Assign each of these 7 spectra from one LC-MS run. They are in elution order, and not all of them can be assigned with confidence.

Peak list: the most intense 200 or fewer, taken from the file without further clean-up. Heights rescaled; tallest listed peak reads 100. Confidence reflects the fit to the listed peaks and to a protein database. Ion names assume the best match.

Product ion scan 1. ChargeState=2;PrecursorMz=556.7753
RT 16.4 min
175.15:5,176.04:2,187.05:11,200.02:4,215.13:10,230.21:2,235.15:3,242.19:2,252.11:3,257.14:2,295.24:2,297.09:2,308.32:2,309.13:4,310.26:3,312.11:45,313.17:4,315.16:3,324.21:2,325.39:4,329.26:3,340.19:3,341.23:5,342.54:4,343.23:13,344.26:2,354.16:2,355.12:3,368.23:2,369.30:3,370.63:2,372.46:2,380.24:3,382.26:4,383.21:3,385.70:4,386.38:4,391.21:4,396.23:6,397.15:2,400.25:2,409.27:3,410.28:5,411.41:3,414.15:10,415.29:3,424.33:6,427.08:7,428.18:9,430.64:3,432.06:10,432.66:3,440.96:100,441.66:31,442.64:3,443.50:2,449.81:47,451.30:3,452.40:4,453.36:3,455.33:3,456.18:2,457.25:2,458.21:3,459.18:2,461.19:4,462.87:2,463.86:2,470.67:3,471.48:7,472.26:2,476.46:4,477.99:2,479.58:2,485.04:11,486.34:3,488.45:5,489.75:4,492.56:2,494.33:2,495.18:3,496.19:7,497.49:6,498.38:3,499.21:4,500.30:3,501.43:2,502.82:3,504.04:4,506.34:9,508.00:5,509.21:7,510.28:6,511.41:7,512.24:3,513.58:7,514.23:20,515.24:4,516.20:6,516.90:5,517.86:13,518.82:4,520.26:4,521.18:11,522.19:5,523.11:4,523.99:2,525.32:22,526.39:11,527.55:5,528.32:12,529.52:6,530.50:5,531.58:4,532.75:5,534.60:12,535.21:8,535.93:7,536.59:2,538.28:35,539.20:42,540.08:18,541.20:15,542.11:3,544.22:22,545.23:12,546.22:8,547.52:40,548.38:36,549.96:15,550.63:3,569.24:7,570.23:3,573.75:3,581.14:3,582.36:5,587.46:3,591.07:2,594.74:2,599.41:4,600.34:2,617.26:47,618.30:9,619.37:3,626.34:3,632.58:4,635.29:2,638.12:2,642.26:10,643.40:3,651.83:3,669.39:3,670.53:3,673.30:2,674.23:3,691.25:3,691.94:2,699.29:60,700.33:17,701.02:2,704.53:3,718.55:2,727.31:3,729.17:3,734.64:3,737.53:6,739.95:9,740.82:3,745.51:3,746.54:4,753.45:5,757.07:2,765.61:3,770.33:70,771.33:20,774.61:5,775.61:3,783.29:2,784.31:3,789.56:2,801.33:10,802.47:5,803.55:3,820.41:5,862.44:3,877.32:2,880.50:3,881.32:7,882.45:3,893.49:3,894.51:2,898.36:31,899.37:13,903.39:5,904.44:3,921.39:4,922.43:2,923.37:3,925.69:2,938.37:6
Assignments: 175.15 = y1 | 187.05 = a2 | 215.13 = b2 | 312.11 = y2 | 315.16 = a3 | 343.23 = b3 | 396.23 = b4-H2O | 414.15 = b4 | 415.29 = b4 isotope | 449.81 = y8++ | 506.34 = y9++ | 514.23 = y4 | 515.24 = y4 isotope | 547.52 = precursor-H2O++ | 642.26 = y5 | 643.40 = y5 isotope | 699.29 = y6 | 700.33 = y6 isotope | 770.33 = y7 | 771.33 = y7 isotope | 801.33 = b8 | 802.47 = b8 isotope | 898.36 = y8 | 899.37 = y8 isotope | 921.39 = b9-NH3 | 922.43 = b9-NH3 isotope | 938.37 = b9
Call: TLQAGQSDHR [very high, 99%]
Elemental formula: C44H73N17O17; Protein: NADH-quinone oxidoreductase subunit G (nuoG, P9WIV9); Peptide ends: one end was not made by the enzyme; Stretches of unproven order: S7-D8

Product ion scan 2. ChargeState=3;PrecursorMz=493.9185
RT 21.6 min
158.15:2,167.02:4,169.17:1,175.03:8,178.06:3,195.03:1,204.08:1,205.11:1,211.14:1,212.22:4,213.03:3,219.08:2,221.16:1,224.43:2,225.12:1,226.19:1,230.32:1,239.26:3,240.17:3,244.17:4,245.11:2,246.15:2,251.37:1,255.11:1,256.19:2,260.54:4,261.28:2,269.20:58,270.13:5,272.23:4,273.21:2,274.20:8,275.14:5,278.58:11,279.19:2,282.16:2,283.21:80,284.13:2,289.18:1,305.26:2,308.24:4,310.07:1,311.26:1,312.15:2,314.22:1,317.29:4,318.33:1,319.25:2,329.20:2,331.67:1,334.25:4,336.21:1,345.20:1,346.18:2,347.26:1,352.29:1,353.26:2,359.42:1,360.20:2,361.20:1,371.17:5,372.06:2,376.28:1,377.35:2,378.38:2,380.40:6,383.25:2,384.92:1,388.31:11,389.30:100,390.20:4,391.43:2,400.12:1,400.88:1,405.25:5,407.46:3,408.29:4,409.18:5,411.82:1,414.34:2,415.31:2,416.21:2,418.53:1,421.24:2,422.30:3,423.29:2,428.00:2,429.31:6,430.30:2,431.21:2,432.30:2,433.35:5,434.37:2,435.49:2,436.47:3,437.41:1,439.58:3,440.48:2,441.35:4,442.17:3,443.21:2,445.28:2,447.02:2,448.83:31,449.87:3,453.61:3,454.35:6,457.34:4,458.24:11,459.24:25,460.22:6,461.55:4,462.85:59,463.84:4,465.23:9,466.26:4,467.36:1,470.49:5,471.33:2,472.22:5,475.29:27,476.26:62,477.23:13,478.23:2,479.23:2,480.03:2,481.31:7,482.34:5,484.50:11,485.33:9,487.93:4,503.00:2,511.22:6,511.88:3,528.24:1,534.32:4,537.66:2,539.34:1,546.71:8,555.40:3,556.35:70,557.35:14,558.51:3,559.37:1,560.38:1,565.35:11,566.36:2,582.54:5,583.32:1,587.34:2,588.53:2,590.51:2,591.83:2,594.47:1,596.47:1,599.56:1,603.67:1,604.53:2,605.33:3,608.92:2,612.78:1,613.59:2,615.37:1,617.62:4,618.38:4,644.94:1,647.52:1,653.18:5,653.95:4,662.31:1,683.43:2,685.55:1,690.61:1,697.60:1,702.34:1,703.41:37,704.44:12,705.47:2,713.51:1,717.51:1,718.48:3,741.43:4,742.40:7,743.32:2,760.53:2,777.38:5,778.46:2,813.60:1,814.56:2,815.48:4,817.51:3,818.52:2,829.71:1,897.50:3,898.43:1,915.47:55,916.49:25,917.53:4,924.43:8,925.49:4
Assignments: -
Call: none found

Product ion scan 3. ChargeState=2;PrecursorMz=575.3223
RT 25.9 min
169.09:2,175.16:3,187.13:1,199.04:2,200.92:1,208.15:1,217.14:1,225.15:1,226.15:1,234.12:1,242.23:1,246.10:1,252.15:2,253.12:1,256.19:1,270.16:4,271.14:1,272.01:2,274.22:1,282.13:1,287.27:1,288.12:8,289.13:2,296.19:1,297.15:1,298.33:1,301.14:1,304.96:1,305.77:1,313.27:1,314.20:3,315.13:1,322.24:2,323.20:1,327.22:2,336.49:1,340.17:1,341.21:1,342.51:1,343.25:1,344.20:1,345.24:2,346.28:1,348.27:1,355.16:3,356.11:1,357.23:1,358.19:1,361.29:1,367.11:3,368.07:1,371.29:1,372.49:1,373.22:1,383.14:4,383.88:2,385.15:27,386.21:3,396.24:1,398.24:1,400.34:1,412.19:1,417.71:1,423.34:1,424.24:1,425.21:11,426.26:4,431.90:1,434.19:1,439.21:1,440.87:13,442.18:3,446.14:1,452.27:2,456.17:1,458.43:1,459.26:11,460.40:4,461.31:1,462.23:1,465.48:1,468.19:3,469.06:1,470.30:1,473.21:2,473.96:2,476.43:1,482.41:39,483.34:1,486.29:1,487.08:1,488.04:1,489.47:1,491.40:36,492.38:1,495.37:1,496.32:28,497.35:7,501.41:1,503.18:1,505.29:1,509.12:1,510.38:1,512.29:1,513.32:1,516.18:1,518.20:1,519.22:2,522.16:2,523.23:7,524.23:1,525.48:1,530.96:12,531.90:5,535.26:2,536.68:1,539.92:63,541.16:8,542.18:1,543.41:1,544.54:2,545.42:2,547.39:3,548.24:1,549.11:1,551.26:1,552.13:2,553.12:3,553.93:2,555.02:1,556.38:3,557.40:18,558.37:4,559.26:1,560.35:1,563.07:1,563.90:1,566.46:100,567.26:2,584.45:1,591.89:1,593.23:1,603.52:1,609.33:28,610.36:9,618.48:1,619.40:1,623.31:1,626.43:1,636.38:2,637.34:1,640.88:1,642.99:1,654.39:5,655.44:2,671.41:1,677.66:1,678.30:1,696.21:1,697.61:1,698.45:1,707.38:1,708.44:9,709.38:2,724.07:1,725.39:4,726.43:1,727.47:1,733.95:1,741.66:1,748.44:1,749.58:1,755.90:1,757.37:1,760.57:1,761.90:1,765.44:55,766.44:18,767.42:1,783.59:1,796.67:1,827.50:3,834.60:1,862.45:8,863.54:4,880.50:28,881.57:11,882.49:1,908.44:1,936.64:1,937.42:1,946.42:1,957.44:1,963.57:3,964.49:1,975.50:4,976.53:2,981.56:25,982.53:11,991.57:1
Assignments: 175.16 = y1 | 252.15 = b3-H2O | 288.12 = y2 | 367.11 = b4-H2O | 368.07 = b4-H2O isotope | 385.15 = b4 | 386.21 = b4 isotope | 425.21 = y3 | 426.26 = y3 isotope | 440.87 = y8++ | 442.18 = b5 | 482.41 = y9-H2O++ | 491.40 = y9++ | 496.32 = y4 | 497.35 = y4 isotope | 523.23 = b6-H2O | 524.23 = b6-H2O isotope | 530.96 = y10-H2O++ | 539.92 = y10++ | 566.46 = precursor-H2O++ | 609.33 = y5 | 610.36 = y5 isotope | 636.38 = b7-H2O | 654.39 = b7 | 655.44 = b7 isotope | 708.44 = y6 | 709.38 = y6 isotope | 725.39 = b8 | 726.43 = b8 isotope | 765.44 = y7 | 766.44 = y7 isotope | 862.45 = b9 | 880.50 = y8 | 881.57 = y8 isotope | 963.57 = y9-H2O | 964.49 = y9-H2O isotope | 975.50 = b10 | 976.53 = b10 isotope | 981.56 = y9 | 982.53 = y9 isotope
Call: APTN[Deamidated]GVIAHLR [very high, 99%]
Elemental formula: C50H84N16O15; Protein: Type 1 encapsulin shell protein (enc, I6WZG6); Stretches of unproven order: none

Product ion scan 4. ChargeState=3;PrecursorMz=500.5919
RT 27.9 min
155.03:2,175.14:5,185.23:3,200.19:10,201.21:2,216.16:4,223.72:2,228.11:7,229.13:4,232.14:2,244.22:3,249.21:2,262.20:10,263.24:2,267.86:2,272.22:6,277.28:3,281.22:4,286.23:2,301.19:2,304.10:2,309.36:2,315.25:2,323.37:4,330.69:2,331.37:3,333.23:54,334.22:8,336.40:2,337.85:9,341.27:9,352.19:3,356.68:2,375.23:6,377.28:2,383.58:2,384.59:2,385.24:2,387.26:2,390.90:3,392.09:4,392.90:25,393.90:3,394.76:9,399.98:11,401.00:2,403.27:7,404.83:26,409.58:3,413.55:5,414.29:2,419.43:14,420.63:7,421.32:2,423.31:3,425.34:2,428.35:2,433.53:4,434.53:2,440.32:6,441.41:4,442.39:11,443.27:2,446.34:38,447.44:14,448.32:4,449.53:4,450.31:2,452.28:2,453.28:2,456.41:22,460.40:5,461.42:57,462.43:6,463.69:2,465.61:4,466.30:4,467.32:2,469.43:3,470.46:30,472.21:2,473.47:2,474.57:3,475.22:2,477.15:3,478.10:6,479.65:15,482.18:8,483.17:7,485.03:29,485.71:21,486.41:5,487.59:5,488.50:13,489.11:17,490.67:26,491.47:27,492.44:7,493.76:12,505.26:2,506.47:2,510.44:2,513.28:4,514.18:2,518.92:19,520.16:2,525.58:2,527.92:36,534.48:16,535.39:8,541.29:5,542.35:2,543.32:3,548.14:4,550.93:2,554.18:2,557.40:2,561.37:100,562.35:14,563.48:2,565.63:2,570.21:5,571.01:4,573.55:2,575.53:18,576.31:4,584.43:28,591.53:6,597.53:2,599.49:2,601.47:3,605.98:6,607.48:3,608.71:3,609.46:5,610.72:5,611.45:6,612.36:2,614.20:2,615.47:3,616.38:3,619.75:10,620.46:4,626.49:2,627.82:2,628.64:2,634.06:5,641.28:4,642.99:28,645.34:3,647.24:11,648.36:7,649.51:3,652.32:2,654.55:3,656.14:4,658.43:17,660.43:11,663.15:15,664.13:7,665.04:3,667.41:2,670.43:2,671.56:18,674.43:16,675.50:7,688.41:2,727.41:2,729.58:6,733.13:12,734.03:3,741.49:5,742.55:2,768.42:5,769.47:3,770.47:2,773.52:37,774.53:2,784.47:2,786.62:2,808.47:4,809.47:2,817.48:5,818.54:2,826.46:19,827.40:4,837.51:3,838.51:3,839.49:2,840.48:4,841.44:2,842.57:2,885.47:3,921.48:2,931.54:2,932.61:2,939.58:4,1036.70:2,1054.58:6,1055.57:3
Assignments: -
Call: not identified

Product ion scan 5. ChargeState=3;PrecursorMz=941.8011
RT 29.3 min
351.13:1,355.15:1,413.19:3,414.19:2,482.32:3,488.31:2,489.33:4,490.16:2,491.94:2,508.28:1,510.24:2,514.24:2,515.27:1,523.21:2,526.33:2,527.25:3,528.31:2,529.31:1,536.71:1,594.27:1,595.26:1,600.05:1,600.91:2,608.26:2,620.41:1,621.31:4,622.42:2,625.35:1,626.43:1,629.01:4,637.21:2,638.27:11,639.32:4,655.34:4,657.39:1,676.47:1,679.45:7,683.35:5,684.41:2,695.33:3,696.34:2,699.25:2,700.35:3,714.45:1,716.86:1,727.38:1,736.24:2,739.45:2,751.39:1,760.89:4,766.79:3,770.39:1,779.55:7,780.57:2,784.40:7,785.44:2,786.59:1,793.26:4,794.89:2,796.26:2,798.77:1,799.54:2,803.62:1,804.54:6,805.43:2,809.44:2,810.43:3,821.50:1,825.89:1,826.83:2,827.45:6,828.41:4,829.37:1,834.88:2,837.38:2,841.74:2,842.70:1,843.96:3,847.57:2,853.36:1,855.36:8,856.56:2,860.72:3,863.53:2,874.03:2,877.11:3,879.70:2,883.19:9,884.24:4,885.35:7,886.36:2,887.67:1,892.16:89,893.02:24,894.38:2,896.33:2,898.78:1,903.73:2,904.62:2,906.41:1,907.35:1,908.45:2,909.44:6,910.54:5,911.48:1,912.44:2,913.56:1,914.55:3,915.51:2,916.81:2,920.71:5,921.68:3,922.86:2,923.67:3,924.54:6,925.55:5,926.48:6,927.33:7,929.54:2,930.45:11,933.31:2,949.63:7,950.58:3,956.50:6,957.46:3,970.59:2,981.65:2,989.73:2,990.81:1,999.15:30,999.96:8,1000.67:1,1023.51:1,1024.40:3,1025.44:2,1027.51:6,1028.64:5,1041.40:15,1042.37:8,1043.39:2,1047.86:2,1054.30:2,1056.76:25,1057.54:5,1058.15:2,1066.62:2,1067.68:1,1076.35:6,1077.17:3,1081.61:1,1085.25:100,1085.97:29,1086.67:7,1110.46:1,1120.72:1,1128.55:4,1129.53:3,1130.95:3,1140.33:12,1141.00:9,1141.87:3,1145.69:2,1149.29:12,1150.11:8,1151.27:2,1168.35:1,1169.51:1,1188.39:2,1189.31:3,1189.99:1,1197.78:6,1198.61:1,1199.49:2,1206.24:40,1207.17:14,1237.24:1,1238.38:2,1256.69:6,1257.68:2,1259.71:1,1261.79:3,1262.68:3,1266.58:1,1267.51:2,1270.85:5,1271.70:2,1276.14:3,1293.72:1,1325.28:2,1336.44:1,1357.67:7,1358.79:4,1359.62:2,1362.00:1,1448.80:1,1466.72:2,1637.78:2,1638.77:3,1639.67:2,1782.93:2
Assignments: 413.19 = b4 | 489.33 = y5 | 490.16 = y5 isotope | 510.24 = b5-NH3 | 527.25 = b5 | 638.27 = b6-NH3 | 639.32 = b6-NH3 isotope | 655.34 = b6 | 679.45 = y14++ | 683.35 = y6 | 684.41 = y6 isotope | 779.55 = y16++ | 827.45 = b8 | 855.36 = y8 | 883.19 = y18-H2O++ | 892.16 = y18++ | 926.48 = b9 | 949.63 = y19++ | 956.50 = y9 | 957.46 = y9 isotope | 999.15 = y20++ | 1024.40 = b10-NH3 | 1025.44 = b10-NH3 isotope | 1027.51 = y10 | 1041.40 = b10 | 1042.37 = b10 isotope | 1056.76 = y21++ | 1085.25 = y22++ | 1128.55 = y11 | 1129.53 = y11 isotope | 1140.33 = y23-H2O++ or y23-NH3++ | 1149.29 = y23++ | 1206.24 = y24++ | 1256.69 = y13 | 1257.68 = y13 isotope | 1357.67 = y14 | 1358.79 = y14 isotope | 1466.72 = b14
Call: LGLENQGDVDPQSITGATATATH[Carbamidomethyl]GTGVR [moderate, 70%]

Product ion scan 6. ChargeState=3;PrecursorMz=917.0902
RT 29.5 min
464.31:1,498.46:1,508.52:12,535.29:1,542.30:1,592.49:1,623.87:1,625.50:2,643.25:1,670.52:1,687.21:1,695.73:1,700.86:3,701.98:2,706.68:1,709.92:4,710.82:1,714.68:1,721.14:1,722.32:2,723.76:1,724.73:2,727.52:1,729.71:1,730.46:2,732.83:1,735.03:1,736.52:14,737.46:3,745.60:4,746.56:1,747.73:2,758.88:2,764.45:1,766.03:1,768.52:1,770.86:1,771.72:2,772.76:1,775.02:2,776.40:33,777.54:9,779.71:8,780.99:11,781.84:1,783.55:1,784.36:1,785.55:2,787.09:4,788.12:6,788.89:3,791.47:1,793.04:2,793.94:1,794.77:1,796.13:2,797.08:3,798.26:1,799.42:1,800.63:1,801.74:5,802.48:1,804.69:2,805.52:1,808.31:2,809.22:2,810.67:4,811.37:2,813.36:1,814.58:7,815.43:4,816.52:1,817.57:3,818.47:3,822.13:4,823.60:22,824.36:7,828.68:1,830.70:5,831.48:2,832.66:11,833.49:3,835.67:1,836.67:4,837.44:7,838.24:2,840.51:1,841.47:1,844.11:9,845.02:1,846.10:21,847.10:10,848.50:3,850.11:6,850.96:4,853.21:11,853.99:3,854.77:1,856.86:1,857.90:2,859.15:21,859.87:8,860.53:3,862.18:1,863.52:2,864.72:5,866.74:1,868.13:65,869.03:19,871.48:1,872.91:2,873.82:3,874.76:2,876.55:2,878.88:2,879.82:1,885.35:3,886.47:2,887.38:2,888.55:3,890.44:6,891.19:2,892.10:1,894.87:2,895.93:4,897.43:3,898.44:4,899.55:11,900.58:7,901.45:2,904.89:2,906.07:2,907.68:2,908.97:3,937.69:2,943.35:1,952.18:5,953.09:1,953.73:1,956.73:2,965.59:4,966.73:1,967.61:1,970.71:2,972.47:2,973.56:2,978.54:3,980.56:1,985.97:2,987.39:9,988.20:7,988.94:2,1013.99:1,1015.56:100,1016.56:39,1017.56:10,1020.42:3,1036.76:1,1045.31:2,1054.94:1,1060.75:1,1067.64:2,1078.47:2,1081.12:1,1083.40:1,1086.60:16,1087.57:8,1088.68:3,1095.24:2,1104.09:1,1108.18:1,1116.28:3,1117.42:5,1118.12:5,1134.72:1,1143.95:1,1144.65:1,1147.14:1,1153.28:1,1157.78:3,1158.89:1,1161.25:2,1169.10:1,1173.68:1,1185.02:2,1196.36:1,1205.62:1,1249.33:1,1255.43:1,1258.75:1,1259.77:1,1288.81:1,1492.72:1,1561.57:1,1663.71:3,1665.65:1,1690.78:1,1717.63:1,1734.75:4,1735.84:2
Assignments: 508.52 = y11++ | 776.40 = y8 | 777.54 = y8 isotope | 822.13 = y18++ | 823.60 = b17-H2O++ | 832.66 = b17++ | 859.15 = b18-H2O++ | 868.13 = b18++ | 987.39 = b21++ | 1015.56 = y11 | 1016.56 = y11 isotope | 1086.60 = y12 | 1087.57 = y12 isotope | 1157.78 = y13 | 1158.89 = y13 isotope | 1663.71 = b17 | 1734.75 = b18 | 1735.84 = b18 isotope
Call: SSPASSPELTPALEATAAPAAPSGASTTR, carrying an iron(III) ion in place of three protons (+52.911 Da) at an undetermined site [low, 40%]

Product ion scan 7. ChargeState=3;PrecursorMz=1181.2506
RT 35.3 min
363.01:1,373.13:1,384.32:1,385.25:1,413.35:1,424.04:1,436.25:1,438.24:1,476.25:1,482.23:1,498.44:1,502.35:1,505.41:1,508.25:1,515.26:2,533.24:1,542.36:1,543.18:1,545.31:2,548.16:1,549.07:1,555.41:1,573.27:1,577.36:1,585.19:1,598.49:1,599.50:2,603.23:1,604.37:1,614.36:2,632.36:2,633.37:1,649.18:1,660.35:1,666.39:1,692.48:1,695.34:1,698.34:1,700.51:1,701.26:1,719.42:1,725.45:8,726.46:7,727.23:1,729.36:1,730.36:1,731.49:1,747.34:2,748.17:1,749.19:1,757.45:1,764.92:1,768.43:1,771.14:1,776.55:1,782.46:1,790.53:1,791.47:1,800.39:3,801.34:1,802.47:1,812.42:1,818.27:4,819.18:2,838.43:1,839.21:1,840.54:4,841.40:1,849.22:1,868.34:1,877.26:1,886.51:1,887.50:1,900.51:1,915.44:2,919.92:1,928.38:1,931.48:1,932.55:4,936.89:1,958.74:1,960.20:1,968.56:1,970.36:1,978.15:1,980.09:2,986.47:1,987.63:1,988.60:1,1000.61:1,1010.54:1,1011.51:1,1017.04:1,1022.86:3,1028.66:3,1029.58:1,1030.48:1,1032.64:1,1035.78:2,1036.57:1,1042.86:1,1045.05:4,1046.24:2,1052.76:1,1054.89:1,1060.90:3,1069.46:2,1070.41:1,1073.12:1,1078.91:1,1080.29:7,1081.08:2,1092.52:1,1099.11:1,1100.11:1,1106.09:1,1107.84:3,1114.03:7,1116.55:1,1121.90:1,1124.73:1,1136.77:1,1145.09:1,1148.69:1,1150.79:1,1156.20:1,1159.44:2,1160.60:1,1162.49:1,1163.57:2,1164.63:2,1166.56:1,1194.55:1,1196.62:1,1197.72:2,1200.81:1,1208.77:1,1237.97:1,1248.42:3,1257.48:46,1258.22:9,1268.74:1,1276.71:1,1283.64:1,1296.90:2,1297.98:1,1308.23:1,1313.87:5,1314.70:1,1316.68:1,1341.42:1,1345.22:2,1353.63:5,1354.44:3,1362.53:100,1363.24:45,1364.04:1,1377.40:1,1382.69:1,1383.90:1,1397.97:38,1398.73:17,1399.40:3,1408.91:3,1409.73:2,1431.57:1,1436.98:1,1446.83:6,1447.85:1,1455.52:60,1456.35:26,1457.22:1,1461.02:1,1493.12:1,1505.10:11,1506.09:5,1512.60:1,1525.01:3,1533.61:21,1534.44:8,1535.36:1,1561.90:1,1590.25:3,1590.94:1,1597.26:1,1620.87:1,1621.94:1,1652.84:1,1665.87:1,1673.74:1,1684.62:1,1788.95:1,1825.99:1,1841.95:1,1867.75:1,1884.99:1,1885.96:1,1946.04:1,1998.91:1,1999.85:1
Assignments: 599.50 = y11++ | 632.36 = b6 | 633.37 = b6 isotope | 725.45 = y7 | 747.34 = b7 | 748.17 = b7 isotope | 818.27 = b8 | 819.18 = b8 isotope | 840.54 = y8 | 841.40 = y8 isotope | 1022.86 = y29+++ | 1028.66 = b10 | 1029.58 = b10 isotope | 1035.78 = y19-H2O++ | 1080.29 = y20++ | 1163.57 = b22-H2O++ | 1257.48 = y23++ | 1313.87 = y24++ | 1362.53 = y25++ | 1397.97 = y26++ | 1408.91 = b26++ | 1455.52 = y27++ | 1505.10 = y28++ | 1533.61 = y29++ | 1590.25 = y30++
Call: SDC[Carbamidomethyl]LGVDAPLPAWAESSTSHYVQTKDPVVAALR selected as M+1 [moderate, 80%] / SDC[Carbamidomethyl]LGVDAPLPAWAESSTSHYVQ[Deamidated]TKDPVVAALR [very low, 20%]
A deamidated peptide is hard to tell from a heavier isotope of the unmodified one.

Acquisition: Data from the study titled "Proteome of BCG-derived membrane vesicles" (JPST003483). Material from Mycobacterium tuberculosis variant bovis BCG was analysed. Conditions of this sample: strain: BCG; material: membrane vesicles; extract: SDS-PAGE in-gel tryptic digest. The protein sample was treated with trypsin for digestion. Spectra from LTQ Orbitrap Velos Pro. Fragment tolerance: 0.5 m/z.